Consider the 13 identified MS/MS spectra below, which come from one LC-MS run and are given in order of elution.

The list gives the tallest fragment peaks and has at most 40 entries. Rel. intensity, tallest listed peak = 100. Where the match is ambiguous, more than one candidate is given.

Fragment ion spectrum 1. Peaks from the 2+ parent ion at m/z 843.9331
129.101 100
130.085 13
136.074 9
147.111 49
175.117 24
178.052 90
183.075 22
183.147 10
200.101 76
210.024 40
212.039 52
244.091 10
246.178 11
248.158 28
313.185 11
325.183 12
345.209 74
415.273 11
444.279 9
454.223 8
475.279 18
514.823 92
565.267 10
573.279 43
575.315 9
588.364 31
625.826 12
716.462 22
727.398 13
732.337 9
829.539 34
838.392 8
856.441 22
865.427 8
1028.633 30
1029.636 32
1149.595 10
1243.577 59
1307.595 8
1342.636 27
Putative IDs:
1) ARVESALESGQDVPTK (confidence 90%)
Theoretical neutral mass: 1685.8584 Da
Precursor neutral mass: 1685.852 Da
Peak identities:
y1-18 129.101
y1-17 130.085
y1 147.111
y2 248.158
y3 345.209
y4 444.279
b7 727.398
b8 856.441
b12 1243.577
b13 1342.636

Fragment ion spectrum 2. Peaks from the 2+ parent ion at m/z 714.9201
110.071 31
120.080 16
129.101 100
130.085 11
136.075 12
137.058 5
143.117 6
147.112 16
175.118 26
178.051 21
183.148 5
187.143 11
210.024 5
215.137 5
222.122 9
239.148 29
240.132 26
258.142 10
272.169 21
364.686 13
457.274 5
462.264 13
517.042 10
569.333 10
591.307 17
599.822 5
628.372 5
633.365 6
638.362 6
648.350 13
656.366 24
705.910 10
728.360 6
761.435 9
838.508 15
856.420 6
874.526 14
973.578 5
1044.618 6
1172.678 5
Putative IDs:
1) QKQAVLISTALEK (confidence 99%)
Theoretical neutral mass: 1427.8348 Da
Precursor neutral mass: 1427.826 Da
Peak identities:
y1-18 129.101
y1-17 130.085
y1 147.112
b2-18 239.148
b2-17 240.132
y2-18 258.142
y6 648.350
precursor-18^2 705.910
y7 761.435
y8 874.526
y9 973.578
y10 1044.618
y11 1172.678

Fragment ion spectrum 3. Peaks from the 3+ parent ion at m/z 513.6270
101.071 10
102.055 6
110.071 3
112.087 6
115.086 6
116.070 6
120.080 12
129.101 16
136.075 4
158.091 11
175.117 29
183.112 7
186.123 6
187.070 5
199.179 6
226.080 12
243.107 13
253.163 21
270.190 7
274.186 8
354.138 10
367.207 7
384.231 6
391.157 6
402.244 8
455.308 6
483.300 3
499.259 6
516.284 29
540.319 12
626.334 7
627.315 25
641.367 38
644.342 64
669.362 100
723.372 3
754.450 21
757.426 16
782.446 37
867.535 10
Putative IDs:
1) IRNVGELIQNQVR (confidence 99%)
Theoretical neutral mass: 1537.8689 Da
Precursor neutral mass: 1537.859 Da
Peak identities:
imm Q 101.071
imm E 102.055
imm R-17 112.087
y1-17 158.091
y1 175.117
internal GE 187.070
internal QN 243.107
b2-17 253.163
b2 270.190
y2 274.186
b3-17 367.207
b3 384.231
y3 402.244
a4 455.308
b4 483.300
y4-17 499.259
y4 516.284
b5 540.319
y11-18^2 626.334
y5-17 627.315
a6 641.367
y5 644.342
b6 669.362
a7 754.450
y6 757.426
b7 782.446

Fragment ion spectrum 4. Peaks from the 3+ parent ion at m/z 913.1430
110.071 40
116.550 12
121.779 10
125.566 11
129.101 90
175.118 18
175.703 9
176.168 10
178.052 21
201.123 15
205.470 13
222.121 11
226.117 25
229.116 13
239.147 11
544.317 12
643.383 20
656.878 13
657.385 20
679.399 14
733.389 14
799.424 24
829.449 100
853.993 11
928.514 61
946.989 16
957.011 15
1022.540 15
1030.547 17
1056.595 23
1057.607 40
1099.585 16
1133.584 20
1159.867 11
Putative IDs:
1) VENPTHFSVEGIDKQKVGEVAANIR (confidence 90%)
Theoretical neutral mass: 2736.4195 Da
Precursor neutral mass: 2736.407 Da
Peak identities:
imm H 110.071
y1 175.118
a2 201.123
b2 229.116
y5 544.317
y6 643.383
y12^2 656.878
y12^2 M+1 657.385
y8 829.449
y9 928.514
y18^2 957.011
y19^2 1030.547
y10 1056.595

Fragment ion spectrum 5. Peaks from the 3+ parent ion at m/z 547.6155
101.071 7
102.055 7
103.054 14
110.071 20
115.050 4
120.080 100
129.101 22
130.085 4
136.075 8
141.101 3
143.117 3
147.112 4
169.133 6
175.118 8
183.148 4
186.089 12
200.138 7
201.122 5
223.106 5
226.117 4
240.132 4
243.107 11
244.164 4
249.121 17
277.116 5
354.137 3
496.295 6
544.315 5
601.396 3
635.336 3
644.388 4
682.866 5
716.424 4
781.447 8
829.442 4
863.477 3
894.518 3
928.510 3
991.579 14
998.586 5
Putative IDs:
1) FEGGQMPLHMRLPK (confidence 99%)
Theoretical neutral mass: 1639.8327 Da
Precursor neutral mass: 1639.825 Da
Peak identities:
imm Q 101.071
imm E 102.055
imm H 110.071
internal GG 115.050
imm F 120.080
y1-18 129.101
y1-17 130.085
y1 147.112
internal GGQ 243.107
y2 244.164
a2 249.121
b2 277.116
y8^2 496.295
internal PLHMR 635.336
y5 644.388
y12^2 682.866
y6 781.447
y7 894.518
y8 991.579

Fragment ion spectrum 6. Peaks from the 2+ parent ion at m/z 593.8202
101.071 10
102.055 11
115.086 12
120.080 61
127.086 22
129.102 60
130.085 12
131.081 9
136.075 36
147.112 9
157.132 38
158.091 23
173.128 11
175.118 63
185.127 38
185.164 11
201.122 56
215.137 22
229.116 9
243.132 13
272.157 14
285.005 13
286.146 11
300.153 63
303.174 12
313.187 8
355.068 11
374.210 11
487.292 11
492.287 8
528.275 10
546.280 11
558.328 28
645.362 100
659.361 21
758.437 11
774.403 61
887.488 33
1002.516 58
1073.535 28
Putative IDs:
1) IADLESALAGAR (confidence 99%)
Theoretical neutral mass: 1185.6354 Da
Precursor neutral mass: 1185.626 Da
Peak identities:
imm E 102.055
a2 157.132
y1-17 158.091
y1 175.118
b2 185.127
internal DL-28 201.122
internal LE-28 215.137
internal DL 229.116
internal LE 243.132
a3 272.157
y3-17 286.146
b3 300.153
y3 303.174
y4 374.210
y5 487.292
y11-18^2 528.275
y6 558.328
y7 645.362
y8 774.403
y9 887.488
y10 1002.516
y11 1073.535

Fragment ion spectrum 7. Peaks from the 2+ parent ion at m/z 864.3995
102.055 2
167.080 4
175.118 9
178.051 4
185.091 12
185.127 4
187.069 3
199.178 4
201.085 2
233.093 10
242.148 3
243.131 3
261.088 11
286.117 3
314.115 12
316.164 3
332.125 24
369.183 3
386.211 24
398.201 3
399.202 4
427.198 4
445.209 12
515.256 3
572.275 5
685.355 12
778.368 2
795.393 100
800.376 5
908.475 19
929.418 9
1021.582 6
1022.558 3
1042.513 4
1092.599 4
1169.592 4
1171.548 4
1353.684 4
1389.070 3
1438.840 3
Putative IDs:
1) AGLDAEELEDLGEPGGR (confidence 99%)
Theoretical neutral mass: 1726.8010 Da
Precursor neutral mass: 1726.784 Da
Peak identities:
imm E 102.055
y1 175.118
b3 242.148
y4-17 369.183
y4 386.211
y5 515.256
y6 572.275
y7 685.355
y8 800.376
y9 929.418
y10 1042.513
y11 1171.548

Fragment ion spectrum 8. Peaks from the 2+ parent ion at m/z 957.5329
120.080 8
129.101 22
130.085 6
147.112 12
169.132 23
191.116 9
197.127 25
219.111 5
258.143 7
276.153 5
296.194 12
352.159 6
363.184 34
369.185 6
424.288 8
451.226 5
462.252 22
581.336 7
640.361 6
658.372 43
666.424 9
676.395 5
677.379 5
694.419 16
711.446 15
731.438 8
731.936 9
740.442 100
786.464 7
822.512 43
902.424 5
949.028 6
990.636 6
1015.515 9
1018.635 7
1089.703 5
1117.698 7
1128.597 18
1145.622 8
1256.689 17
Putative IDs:
1) AFTDPRDVLLKPVVSEK (confidence 99%)
Theoretical neutral mass: 1913.0622 Da
Precursor neutral mass: 1913.051 Da
Peak identities:
imm F 120.080
y1-18 129.101
y1-17 130.085
y1 147.112
internal PV-28 169.132
a2 191.116
internal PV 197.127
b2 219.111
y2-18 258.143
y2 276.153
internal PVV 296.194
y3 363.184
internal DPR 369.185
internal KPVV 424.288
y4 462.252
internal PRDVL 581.336
y6-18 640.361
y6 658.372
b12^2 677.379
internal PRDVLL 694.419
y13-18^2 731.438
y13-18^2 M+1 731.936
y13^2 740.442
y7 786.464
b8 902.424
b9 1015.515
b10 1128.597
b11 1256.689

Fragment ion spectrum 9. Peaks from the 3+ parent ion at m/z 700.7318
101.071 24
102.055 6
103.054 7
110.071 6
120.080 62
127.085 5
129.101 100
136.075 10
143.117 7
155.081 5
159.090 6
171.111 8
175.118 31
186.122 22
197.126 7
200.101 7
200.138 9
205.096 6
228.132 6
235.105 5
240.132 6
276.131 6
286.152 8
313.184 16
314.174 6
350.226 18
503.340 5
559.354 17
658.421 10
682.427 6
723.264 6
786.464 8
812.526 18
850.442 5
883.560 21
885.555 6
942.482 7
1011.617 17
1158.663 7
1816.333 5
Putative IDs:
1) GKQSQTAQLFQALPSKLVR (confidence 90%)
Theoretical neutral mass: 2099.1851 Da
Precursor neutral mass: 2099.174 Da
Peak identities:
imm Q 101.071
imm F 120.080
y1 175.118
b2 186.122
internal AQL 313.184
b3 314.174
y6^2 350.226
y6-17 682.427
y14^2 786.464
y7 812.526
y8 883.560
b9 942.482
y9 1011.617

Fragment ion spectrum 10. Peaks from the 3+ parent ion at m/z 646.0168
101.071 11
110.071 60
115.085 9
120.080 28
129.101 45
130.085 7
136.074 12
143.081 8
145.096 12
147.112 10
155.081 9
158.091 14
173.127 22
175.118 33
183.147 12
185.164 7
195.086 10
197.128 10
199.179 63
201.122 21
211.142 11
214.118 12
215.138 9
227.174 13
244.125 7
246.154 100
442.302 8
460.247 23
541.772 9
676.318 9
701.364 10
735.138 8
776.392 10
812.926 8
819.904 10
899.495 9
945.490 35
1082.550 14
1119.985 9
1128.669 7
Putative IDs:
1) ILTAAAALEHGIVTDVDAR (confidence 90%)
Theoretical neutral mass: 1935.0425 Da
Precursor neutral mass: 1935.029 Da
Peak identities:
imm H 110.071
internal AA-28 115.085
internal AA 143.081
y1-17 158.091
internal VT-28 173.127
y1 175.118
internal HG 195.086
internal LT-18 197.128
a2 199.179
internal VT 201.122
internal AAA 214.118
internal LT 215.138
b2 227.174
internal TAA 244.125
y2 246.154
y4 460.247
y10^2 541.772
y6 676.318
y9 945.490
y10 1082.550

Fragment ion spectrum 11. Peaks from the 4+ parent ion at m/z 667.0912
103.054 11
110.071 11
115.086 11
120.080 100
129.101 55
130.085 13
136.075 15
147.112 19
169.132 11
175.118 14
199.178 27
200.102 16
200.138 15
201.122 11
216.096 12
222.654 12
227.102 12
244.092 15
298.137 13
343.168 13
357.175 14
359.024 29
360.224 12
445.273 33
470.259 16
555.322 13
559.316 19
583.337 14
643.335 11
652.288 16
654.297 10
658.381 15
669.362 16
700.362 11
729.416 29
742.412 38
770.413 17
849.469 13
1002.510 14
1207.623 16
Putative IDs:
1) ARDLVNTPPNDLDPEAFAAVAQAAAK (confidence 90%)
Theoretical neutral mass: 2664.3507 Da
Precursor neutral mass: 2664.336 Da
Peak identities:
imm F 120.080
y1-18 129.101
y1-17 130.085
y1 147.112
y2-18 200.138
y2-17 201.122
internal PEA 298.137
b3 343.168
y4 360.224
b5 555.322
y6 559.316
internal PPNDLD 652.288
y7 658.381
b6 669.362
y8 729.416
a7 742.412
b7 770.413
b8-18 849.469

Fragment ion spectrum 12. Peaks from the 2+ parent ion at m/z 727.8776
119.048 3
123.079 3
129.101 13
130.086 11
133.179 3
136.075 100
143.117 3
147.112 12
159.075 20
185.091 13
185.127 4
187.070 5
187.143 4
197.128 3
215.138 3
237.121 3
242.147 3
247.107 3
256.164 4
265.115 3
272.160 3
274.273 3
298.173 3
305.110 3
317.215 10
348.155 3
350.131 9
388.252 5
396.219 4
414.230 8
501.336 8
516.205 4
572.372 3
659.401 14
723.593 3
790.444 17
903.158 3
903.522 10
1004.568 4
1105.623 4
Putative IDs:
1) DAYTTLMSALAAVK (confidence 99%)
Theoretical neutral mass: 1453.7487 Da
Precursor neutral mass: 1453.741 Da
Peak identities:
y1-18 129.101
y1-17 130.086
imm Y 136.075
y1 147.112
a2 159.075
internal AL 185.127
b2 187.070
internal TL-28 187.143
internal TL-18 197.128
internal TL 215.138
internal YT-28 237.121
internal AAV 242.147
internal YT-18 247.107
internal ALA 256.164
internal YT 265.115
internal SAL 272.160
y3 317.215
b3 350.131
y4 388.252
y5 501.336
y6 572.372
y7 659.401
y8 790.444
y9 903.522
y10 1004.568
y11 1105.623

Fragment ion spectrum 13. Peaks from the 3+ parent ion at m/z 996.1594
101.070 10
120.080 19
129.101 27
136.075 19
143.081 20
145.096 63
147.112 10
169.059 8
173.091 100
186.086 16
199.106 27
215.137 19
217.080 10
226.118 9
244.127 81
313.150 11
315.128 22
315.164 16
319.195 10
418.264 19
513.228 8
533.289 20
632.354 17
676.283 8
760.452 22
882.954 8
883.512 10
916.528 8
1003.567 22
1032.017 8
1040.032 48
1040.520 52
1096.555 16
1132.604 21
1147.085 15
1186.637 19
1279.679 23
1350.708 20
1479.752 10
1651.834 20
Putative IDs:
1) TAAASEYTLGQEITAEAFESGVKVDVTAK (confidence 99%)
Theoretical neutral mass: 2985.4819 Da
Precursor neutral mass: 2985.456 Da
Peak identities:
imm Q 101.070
imm F 120.080
y1-18 129.101
imm Y 136.075
internal AA 143.081
a2 145.096
y1 147.112
b2 173.091
internal GQ 186.086
internal TL 215.137
internal SE 217.080
b3-18 226.118
b3 244.127
internal GQE 315.128
b4 315.164
y3 319.195
y4 418.264
b6-18 513.228
y5 533.289
y6 632.354
b7-18 676.283
y7 760.452
y17^2 882.954
y9 916.528
y10 1003.567
y20^2 1040.032
y21^2 1096.555
y11 1132.604
y22^2 1147.085
y12 1279.679
y13 1350.708
y14 1479.752
y16 1651.834

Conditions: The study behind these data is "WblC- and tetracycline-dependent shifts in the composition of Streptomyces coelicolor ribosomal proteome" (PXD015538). Organism(s): Streptomyces coelicolor A3(2). Sample conditions: strain: A3(2); material: 70S ribosome fraction; genotype: wblC deletion mutant; treatment: tetracycline; dose: 0.25 µg/ml; time: 2 h. Digestion of the proteins employed trypsin. For these measurements the instrument was Q Exactive and fragmentation was done by HCD.